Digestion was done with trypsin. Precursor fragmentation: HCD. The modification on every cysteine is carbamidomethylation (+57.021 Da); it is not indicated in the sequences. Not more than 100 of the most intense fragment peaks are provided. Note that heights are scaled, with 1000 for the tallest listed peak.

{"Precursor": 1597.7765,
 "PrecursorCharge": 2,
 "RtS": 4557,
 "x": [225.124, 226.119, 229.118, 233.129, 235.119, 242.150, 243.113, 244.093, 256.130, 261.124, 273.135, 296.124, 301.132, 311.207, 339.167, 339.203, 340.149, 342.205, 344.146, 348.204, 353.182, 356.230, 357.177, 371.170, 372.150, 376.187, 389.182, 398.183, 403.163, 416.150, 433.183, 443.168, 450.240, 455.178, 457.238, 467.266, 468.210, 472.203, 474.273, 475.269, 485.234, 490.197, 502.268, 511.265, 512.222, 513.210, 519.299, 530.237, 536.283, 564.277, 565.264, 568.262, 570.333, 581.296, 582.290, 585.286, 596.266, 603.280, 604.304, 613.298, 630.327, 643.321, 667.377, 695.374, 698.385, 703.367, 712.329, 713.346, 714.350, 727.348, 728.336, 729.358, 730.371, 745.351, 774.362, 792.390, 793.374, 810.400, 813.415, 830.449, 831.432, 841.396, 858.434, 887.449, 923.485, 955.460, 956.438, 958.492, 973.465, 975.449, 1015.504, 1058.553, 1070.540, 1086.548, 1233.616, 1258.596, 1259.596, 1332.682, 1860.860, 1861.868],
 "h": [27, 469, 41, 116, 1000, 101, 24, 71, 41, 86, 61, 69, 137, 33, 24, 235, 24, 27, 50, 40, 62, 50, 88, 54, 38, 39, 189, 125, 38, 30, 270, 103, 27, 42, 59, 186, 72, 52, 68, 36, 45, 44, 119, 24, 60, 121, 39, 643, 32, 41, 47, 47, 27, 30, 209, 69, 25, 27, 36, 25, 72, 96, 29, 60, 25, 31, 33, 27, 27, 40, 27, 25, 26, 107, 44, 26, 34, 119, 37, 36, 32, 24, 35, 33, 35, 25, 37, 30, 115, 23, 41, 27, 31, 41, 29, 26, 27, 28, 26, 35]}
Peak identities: 296.124 = y(2), 433.183 = y(3), 530.237 = y(4), 643.321 = y(5), 261.124 = b(2), 389.182 = b(3), 502.268 = b(4), 630.327 = b(5), 745.351 = b(6), 858.434 = b(7), 973.465 = b(8), 1086.548 = b(9), 1233.616 = b(10), 1332.682 = b(11), 512.222 = y(4)-H2O, 513.210 = y(4)-NH3, 243.113 = b(2)-H2O, 371.170 = b(3)-H2O, 613.298 = b(5)-NH3, 727.348 = b(6)-H2O, 955.460 = b(8)-H2O, 956.438 = b(8)-NH3, 233.129 = a(2), 474.273 = a(4), 1058.553 = a(9), 242.150 = internal GAL, 339.203 = internal PQL, 342.205 = internal LDL, 344.146 = internal DLD, 348.204 = internal LPH, 357.177 = internal LQD, 372.150 = internal NEGA, 376.187 = internal DLF, 398.183 = internal PHY, 472.203 = internal QDLD, 485.234 = internal QLQD, 511.265 = internal LPHY, 582.290 = internal PQLQD, 695.374 = internal PQLQDL
Top hit: YPQLQDLDLFVSCVEINEGALM(ox)LPHYN - very likely
Elemental formula: C143H216N34O45S2 | Error: +8.9 ppm | Matched intensity: 48% | Bonds covered: 14 of 26 | Residues whose order the peaks leave open: Y1-P2, S12-M22, Y26-N27